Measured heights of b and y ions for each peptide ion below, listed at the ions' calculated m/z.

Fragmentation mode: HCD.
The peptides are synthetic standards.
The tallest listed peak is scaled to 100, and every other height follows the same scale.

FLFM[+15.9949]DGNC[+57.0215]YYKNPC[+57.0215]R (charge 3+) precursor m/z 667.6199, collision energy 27
870.850 = 100.0 "y13++"
797.316 = 42.2 "y12++"
723.798 = 36.9 "y11++"
261.160 = 19.6 "b2"
666.285 = 18.1 "y10++"
432.202 = 8.9 "y3"
927.392 = 8.8 "y14++"
546.245 = 8.2 "y4"
674.340 = 4.7 "y5"
837.404 = 4.0 "y6"
408.228 = 3.1 "b3"
1000.467 = 2.3 "y7"
580.752 = 1.8 "y8++"
1446.589 = 1.3 "y11"
1160.498 = 1.2 "y8"
419.205 = 1.1 "y6++"
555.264 = 1.1 "b4"
175.119 = 1.0 "y1"
637.774 = 1.0 "y9++"
1331.562 = 1.0 "y10"
337.674 = 0.6 "y5++"
670.291 = 0.5 "b5"
500.737 = 0.5 "y7++"

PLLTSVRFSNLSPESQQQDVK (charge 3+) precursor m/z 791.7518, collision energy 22
658.372 = 100.0 "b12++"
529.759 = 81.7 "y9++"
1058.511 = 75.3 "y9"
1082.056 = 73.8 "y19++"
211.144 = 42.4 "b2"
1025.514 = 39.4 "y18++"
614.856 = 36.7 "b11++"
1315.737 = 26.1 "b12"
324.228 = 18.6 "b3"
558.314 = 16.1 "b10++"
974.990 = 15.5 "y17++"
573.275 = 13.8 "y10++"
1138.598 = 12.8 "y20++"
1145.543 = 12.7 "y10"
246.181 = 9.8 "y2"
1228.705 = 9.6 "b11"
832.416 = 9.1 "y7"
931.474 = 8.2 "y16++"
425.276 = 7.3 "b4"
147.113 = 7.2 "y1"
961.458 = 7.1 "y8"
730.355 = 6.2 "y13++"

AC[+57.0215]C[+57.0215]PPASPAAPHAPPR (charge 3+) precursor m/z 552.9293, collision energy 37
633.341 = 100.0 "y13++"
913.500 = 95.4 "y9"
674.373 = 90.5 "y6"
232.075 = 58.4 "b2"
369.224 = 55.9 "y3"
1168.622 = 55.8 "y12"
584.815 = 51.7 "y12++"
457.254 = 47.4 "y9++"
1000.532 = 46.2 "y10"
337.690 = 35.5 "y6++"
440.262 = 34.2 "y4"
1071.569 = 33.6 "y11"
500.770 = 32.3 "y10++"
175.119 = 25.7 "y1"
745.410 = 19.3 "y7"
816.448 = 18.8 "y8"
577.320 = 14.3 "y5"
289.164 = 14.2 "y5++"
272.172 = 11.1 "y2"
392.106 = 10.5 "b3"
536.288 = 8.4 "y11++"
373.209 = 6.4 "y7++"

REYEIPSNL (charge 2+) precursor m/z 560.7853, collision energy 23
691.341 = 100.0 "b5"
430.230 = 51.5 "y4"
875.426 = 11.0 "b7"
989.469 = 8.9 "b8"
246.145 = 8.4 "y2"
578.257 = 8.0 "b4"
132.102 = 3.0 "y1"
394.701 = 2.7 "b6++"
495.238 = 1.3 "b8++"
333.177 = 1.1 "y3"
438.217 = 1.0 "b7++"
346.174 = 0.7 "b5++"
449.214 = 0.6 "b3"
286.151 = 0.2 "b2"
788.394 = 0.2 "b6"

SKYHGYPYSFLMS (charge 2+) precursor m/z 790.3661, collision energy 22
737.845 = 100.0 "b12++"
672.325 = 90.2 "b11++"
736.341 = 19.7 "b6"
237.090 = 16.7 "y2"
1343.642 = 15.1 "b11"
615.783 = 13.9 "b10++"
844.391 = 12.9 "y7"
1230.558 = 10.6 "b10"
516.257 = 5.5 "b4"
996.457 = 3.9 "b8"
350.174 = 3.3 "y3"
1064.476 = 1.7 "y9"
746.850 = 1.7 "y12++"
1083.489 = 1.6 "b9"
497.243 = 1.0 "y4"
573.278 = 1.0 "b5"

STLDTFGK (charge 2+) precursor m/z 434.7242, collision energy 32
680.361 = 100.0 "y6"
567.277 = 89.3 "y5"
452.250 = 48.5 "y4"
204.134 = 46.6 "y2"
189.087 = 42.7 "b2"
351.203 = 35.2 "y3"
147.113 = 12.7 "y1"
781.409 = 9.1 "y7"

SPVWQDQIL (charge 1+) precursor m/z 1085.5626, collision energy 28
841.384 = 100.0 "b7"
954.468 = 83.9 "b8"
598.298 = 48.4 "b5"
713.325 = 39.9 "b6"
284.160 = 36.5 "b3"
470.240 = 29.6 "b4"
802.409 = 15.5 "y6"
616.330 = 12.8 "y5"
245.186 = 7.4 "y2"

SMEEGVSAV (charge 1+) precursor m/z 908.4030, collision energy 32
219.080 = 100.0 "b2"
348.122 = 95.0 "b3"
534.186 = 88.1 "b5"
477.165 = 45.5 "b4"
633.255 = 40.5 "b6"
276.155 = 31.1 "y3"
720.287 = 20.8 "b7"
189.123 = 16.4 "y2"
118.086 = 10.2 "y1"
791.324 = 8.4 "b8"

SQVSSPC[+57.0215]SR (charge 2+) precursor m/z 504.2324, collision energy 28
216.098 = 100.0 "b2"
693.298 = 86.1 "y6"
792.367 = 69.7 "y7"
315.166 = 27.1 "b3"
519.234 = 21.3 "y4"
606.266 = 20.7 "y5"
175.119 = 9.0 "y1"

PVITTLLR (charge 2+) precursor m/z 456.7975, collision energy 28
716.466 = 100.0 "y6"
197.128 = 56.1 "b2"
603.382 = 41.4 "y5"
815.535 = 20.6 "y7"
310.213 = 10.5 "b3"
502.335 = 10.2 "y4"
175.119 = 4.3 "y1"
401.287 = 3.4 "y3"
411.260 = 2.6 "b4"
288.203 = 1.8 "y2"
358.737 = 0.7 "y6++"

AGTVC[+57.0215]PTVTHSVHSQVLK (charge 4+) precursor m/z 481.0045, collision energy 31
716.899 = 100.0 "y13++"
531.612 = 60.3 "y14+++"
568.315 = 48.2 "y10++"
478.268 = 38.4 "y13+++"
668.373 = 28.4 "y12++"
796.914 = 26.8 "y14++"
617.849 = 24.5 "y11++"
574.356 = 21.1 "y5"
897.515 = 21.1 "y8"
147.113 = 20.6 "y1"
711.415 = 20.4 "y6"
517.791 = 20.3 "y9++"
129.066 = 14.6 "b2"
260.197 = 14.4 "y2"
230.114 = 13.7 "b3"
449.261 = 9.9 "y8++"
810.483 = 9.4 "y7"
356.211 = 8.9 "y6++"
379.212 = 8.5 "y10+++"
1135.622 = 7.9 "y10"
1034.574 = 7.8 "y9"
359.265 = 7.4 "y3"
487.324 = 3.5 "y4"
445.917 = 2.6 "y12+++"
846.448 = 2.0 "y15++"
244.166 = 1.6 "y4++"